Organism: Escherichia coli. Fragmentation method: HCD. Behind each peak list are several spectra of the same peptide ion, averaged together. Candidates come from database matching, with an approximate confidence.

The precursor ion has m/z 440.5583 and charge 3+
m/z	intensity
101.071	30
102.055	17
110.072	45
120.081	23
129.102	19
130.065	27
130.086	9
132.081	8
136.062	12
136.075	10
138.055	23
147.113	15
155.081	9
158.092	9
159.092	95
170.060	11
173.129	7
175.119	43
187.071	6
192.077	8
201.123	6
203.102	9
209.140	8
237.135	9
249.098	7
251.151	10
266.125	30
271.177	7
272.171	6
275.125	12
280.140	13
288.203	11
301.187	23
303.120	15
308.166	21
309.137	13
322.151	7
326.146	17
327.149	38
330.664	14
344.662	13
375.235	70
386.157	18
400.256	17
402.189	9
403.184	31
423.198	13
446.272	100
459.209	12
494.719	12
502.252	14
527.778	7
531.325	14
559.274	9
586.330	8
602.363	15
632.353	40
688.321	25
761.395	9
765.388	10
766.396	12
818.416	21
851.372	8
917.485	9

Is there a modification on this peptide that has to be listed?
Yes (carbamidomethylation on the N-terminus).

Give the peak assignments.
175.119 y1, 288.203 y2, 375.235 y3, 446.272 y4, 632.353 y5, 761.395 y6, 818.416 y7, 917.485 y8, 527.778 y9++, 266.125 b2, 403.184 b3, 502.252 b4, 559.274 b5, 280.140 b5++, 688.321 b6, 344.662 b6++, 158.092 y1-NH3, 271.177 y2-NH3, 308.166 y5-NH3++, 101.071 a1, 173.129 internal-SL-CO, 187.071 internal-GE, 201.123 internal-SL, 209.140 internal-HV-CO, 237.135 internal-HV, 275.125 internal-HH, 423.198 internal-HVGE, 102.055 immonium E, 110.072 immonium H, 159.092 immonium W

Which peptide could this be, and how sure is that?
[+57.0215]-AHHVGEWASLR
Certainty: 90%
Competing matches: AH[+57.0215]HVGEWASLR (5%)
Localization is not certain.

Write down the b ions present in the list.
b2, b3, b4, b5 and b6.

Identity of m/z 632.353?
For m/z 632.353, the assignment is y5: the last 5 residues (WASLR), charge 1+.

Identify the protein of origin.
Uncharacterized protein YccJ (yccJ, P0AB14), residues 8 to 18.

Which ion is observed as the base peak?
It is y4 at m/z 446.272: the last 4 residues (ASLR), charge 1+.